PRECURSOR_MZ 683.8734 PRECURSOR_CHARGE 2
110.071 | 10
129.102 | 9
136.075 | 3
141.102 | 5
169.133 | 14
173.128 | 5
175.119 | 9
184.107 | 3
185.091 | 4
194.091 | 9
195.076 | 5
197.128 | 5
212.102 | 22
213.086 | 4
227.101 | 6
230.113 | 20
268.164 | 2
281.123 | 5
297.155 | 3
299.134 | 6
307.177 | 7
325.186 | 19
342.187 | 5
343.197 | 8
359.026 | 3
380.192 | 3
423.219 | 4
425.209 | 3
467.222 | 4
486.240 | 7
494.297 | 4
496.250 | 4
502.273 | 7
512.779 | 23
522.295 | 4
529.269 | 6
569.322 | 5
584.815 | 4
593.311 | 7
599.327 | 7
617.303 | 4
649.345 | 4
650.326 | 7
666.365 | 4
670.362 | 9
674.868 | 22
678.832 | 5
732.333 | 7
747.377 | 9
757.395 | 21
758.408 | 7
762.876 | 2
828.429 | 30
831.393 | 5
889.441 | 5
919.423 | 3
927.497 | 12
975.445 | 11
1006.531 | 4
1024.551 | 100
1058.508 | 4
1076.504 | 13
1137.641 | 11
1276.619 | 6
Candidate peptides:
* QTLPVASALSSHR	0.99
Modified residues: none
Theoretical neutral mass: 1365.7365 Da
Mass error: -3.1 ppm
Explained intensity: 63%
Bond coverage: 9 of 12
Protein match: Transcription cofactor vestigial-like protein 4 (VGLL4, Q14135)
Observed mass: 1365.732 Da
Peak labels: 175.119 -> y1 +R, 486.240 -> y4 +SSH, 599.327 -> y5 +L, 670.362 -> y6 +A, 757.395 -> y7 +S, 828.429 -> y8 +A, 927.497 -> y9 +V, 1024.551 -> y10 +P, 512.779 -> y10^2, 1137.641 -> y11 +L, 569.322 -> y11^2, 230.113 -> b2 +QT, 343.197 -> b3 +L, 1006.531 -> y10-18, 212.102 -> b2-18, 213.086 -> b2-17, 325.186 -> b3-18, 423.219 -> b4-17, 522.295 -> b5-17, 674.868 -> parent-18^2, 169.133 -> internal-PV-28, 197.128 -> internal-PV, 268.164 -> internal-PVA, 110.071 -> immonium H

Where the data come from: Organism(s): Homo sapiens. Precursor fragmentation: HCD.